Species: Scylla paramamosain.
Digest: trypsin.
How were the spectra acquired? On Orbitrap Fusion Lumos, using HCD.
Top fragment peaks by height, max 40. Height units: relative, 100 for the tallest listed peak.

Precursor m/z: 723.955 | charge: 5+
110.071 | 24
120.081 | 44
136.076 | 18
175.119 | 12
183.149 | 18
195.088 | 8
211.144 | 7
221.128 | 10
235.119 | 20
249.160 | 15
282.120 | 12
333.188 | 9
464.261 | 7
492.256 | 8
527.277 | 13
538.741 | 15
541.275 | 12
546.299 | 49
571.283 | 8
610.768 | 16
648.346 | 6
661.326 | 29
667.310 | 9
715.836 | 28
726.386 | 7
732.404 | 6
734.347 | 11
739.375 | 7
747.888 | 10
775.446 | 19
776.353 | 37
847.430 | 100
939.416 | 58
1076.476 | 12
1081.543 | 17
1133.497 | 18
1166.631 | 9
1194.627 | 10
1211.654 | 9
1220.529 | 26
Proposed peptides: unidentified